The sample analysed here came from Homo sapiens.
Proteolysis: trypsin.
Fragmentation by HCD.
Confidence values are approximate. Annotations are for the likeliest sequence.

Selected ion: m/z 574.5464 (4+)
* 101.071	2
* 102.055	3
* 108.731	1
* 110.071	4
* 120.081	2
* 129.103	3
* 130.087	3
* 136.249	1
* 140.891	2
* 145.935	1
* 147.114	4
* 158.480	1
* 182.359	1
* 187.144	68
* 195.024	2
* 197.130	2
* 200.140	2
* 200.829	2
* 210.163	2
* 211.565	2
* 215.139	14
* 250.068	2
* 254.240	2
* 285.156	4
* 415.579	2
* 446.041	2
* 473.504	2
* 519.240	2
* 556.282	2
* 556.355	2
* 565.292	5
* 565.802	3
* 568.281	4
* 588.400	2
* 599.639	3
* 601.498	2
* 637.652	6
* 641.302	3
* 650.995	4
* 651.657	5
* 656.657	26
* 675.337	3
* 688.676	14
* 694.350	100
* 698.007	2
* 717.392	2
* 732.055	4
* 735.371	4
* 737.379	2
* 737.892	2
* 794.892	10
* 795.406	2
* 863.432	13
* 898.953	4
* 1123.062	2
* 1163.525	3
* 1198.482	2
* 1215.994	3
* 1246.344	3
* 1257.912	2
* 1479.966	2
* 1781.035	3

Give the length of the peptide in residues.
Residue count: 20.

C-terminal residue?
K, that is, lysine.

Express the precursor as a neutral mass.
In daltons, 2294.156, from (m/z − 1.00728) × 4.

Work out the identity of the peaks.
m/z 147.11: y1 +K
m/z 737.38: y12²⁺
m/z 794.89: y13²⁺ +D
m/z 863.43: y14²⁺ +H
m/z 898.95: y15²⁺ +A
m/z 599.64: y15³⁺
m/z 637.65: y16³⁺ +N
m/z 656.66: y17³⁺ +G
m/z 694.35: y18³⁺ +L
m/z 732.06: y19³⁺ +I
m/z 215.14: b2 +TI
m/z 641.30: b12²⁺
m/z 129.10: y1-H2O
m/z 130.09: y1-NH3
m/z 197.13: b2-H2O
m/z 187.14: a2
m/z 285.16: internal LGN
m/z 102.06: immonium E
m/z 110.07: immonium H

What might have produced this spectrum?
#1 TILGNAHDNSEELERARELK (0.99)